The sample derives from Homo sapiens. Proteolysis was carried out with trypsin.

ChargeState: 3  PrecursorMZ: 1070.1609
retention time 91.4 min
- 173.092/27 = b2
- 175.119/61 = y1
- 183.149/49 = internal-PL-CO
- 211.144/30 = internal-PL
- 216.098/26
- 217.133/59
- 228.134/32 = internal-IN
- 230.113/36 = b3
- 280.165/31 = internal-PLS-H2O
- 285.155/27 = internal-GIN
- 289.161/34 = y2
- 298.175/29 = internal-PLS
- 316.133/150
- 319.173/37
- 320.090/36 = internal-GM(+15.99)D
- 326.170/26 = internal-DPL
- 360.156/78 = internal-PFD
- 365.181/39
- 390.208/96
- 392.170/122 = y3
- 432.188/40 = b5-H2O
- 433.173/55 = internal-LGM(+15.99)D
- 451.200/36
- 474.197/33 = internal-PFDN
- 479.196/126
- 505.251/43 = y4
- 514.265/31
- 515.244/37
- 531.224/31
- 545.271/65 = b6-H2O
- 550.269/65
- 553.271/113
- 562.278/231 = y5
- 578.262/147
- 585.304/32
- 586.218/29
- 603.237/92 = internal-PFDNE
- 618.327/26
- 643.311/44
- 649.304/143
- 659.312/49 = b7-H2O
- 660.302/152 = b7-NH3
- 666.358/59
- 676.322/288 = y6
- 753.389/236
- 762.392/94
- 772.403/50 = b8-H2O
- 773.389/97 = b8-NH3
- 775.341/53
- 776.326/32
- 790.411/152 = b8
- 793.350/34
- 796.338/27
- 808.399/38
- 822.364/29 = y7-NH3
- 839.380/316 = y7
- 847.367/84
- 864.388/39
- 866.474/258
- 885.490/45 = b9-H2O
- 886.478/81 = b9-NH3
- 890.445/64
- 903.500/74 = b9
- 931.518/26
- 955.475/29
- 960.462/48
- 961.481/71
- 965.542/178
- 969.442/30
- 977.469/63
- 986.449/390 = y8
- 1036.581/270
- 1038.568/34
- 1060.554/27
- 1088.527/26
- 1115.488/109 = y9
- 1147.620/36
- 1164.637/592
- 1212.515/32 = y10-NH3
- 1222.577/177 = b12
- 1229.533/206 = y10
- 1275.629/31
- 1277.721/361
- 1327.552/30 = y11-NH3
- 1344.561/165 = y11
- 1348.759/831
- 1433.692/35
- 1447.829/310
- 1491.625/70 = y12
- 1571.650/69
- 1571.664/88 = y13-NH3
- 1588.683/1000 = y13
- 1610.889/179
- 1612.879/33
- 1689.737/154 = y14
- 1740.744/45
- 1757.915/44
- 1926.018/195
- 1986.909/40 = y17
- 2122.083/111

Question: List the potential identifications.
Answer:
#1 TAGYGINILGM(+15.99)DPLSTPFDNEFYNGLCNR (firm)

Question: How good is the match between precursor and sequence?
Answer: The expected m/z is 1070.1620, making the error -1.0 ppm.